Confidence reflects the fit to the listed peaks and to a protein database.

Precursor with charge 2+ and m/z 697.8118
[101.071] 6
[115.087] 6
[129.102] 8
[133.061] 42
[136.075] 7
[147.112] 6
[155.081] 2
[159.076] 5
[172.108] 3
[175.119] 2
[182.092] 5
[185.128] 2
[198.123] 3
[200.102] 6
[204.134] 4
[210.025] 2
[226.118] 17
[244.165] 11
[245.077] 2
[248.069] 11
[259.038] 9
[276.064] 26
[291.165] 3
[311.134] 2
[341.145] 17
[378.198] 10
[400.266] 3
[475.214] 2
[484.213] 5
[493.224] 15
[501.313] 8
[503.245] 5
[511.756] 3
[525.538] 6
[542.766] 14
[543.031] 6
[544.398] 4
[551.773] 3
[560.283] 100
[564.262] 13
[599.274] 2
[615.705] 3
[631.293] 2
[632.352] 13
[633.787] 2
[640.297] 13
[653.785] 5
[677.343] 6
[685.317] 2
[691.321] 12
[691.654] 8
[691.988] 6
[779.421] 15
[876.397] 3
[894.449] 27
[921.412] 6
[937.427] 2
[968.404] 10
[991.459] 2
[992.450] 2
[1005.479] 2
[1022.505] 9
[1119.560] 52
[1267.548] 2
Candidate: DC[Carbamidomethyl]PQDFMTRPK
Chance of being right: 99%
Intensity explained: 59%
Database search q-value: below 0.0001
Protein: DIS3-like exonuclease 2 (Dis3l2, Q8CI75)
Taxon: Mus musculus
Order not shown by the fragments: none
Annotation: imm Q = 101.071; y1-H2O+ = 129.102; y1+ = 147.112; int PQ-CO = 198.123; int PQ = 226.118; y2+ = 244.165; a2+ = 248.069; b2+ = 276.064; int PQD = 341.145; y3+ = 400.266; y4+ = 501.313; y8-NH3++ = 503.245; y8++ = 511.756; y9-NH3++ = 551.773; y9++ = 560.283; y10-H2O++ = 631.293; y5+ = 632.352; y10++ = 640.297; y6+ = 779.421; y7+ = 894.449; y8-NH3+ = 1005.479; y8+ = 1022.505; y9+ = 1119.560

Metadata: The sample was prepared from Mus musculus. Proteolysis: trypsin. Acquired on Q Exactive HF.